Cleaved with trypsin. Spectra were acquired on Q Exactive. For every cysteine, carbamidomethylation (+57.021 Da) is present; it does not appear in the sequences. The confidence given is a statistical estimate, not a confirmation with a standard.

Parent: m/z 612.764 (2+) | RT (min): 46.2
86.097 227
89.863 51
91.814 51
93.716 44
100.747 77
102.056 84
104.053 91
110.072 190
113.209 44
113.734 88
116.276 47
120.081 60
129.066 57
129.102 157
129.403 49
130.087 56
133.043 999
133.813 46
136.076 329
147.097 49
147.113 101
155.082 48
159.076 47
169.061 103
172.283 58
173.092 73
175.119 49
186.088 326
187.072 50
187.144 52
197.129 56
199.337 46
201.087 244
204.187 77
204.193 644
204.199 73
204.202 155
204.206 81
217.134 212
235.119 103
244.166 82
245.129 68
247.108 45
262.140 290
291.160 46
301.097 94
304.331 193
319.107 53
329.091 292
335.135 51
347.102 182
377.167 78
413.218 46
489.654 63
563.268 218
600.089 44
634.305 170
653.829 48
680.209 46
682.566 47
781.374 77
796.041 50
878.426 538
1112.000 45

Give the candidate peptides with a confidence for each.
EGCPFASVDDK
Estimated probability: 0.99

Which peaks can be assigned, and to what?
{"y1": 147.113, "y2": 262.140, "y3": 377.167, "y5": 563.268, "y6": 634.305, "y7": 781.374, "y8": 878.426, "b2": 187.072, "b3": 347.102, "y1-H2O": 129.102, "y1-NH3": 130.087, "b2-H2O": 169.061, "b3-H2O": 329.091, "a1": 102.056, "a2": 159.076, "a3": 319.107, "Imm-F": 120.081, "Imm-C(cam)": 133.043}

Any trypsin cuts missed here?
None were missed.

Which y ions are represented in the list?
y1, y2, y3, y5, y6, y7 and y8.